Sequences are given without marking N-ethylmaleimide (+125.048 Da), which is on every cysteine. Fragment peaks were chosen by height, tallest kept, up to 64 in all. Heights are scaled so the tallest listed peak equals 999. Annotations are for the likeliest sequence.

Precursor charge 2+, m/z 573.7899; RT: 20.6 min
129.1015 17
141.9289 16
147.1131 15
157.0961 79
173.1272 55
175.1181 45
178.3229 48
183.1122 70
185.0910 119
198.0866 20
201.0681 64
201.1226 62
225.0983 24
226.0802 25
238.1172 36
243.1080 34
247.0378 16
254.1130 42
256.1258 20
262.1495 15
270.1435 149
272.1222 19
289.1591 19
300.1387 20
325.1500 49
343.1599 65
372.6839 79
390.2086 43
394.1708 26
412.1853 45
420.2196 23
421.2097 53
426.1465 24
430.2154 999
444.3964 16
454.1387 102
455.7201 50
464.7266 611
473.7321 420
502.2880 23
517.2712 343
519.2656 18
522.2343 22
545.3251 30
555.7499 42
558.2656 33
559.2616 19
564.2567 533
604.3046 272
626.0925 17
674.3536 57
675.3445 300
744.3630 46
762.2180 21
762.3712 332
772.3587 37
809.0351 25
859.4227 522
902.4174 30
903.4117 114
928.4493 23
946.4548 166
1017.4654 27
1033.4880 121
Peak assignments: 430.2154: y9(2+) | 464.7266: y10-H2O(2+) | 859.4227: y9 | 473.7321: y10(2+) | 517.2712: y5 | 762.3712: y8 | 675.3445: y7 | 604.3046: y6 | 946.4548: y10 | 270.1435: b3-H2O | 1033.4880: y11 | 185.0910: internal-SP | 157.0961: internal-SP-CO | 372.6839: y8-H2O(2+) | 183.1122: b2-H2O | 343.1599: internal-SPSA | 201.1226: b2 | 173.1272: a2 | 421.2097: y9-H2O(2+) | 744.3630: y8-H2O | 175.1181: y1 | 254.1130: internal-SSP-H2O | 238.1172: internal-PSA-H2O | 420.2196: y4 | 928.4493: y10-H2O | 256.1258: internal-PSA | 272.1222: internal-SSP | 262.1495: y2
Call: LSSPSASPSASR
Chance of being right: 99%
Modifications: none
Chemical formula: C46H79N15O19
Matched intensity: 75%
Cleavages seen: 10 of 11
Precursor neutral mass: 1145.565 Da

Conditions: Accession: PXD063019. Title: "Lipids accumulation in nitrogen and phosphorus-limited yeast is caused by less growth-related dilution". Species in the dataset: Yarrowia lipolytica and Rhodotorula toruloides. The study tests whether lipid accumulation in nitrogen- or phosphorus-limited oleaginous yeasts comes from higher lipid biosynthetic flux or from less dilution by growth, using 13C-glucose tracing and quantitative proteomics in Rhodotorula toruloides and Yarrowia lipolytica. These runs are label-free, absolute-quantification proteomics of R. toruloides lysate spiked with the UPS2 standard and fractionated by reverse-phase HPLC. Recorded for this sample: strain: IFO0880; material: cells; method: label-free data-dependent acquisition, Orbitrap Fusion Lumos. The digesting enzyme was trypsin. Fragmentation was done with HCD.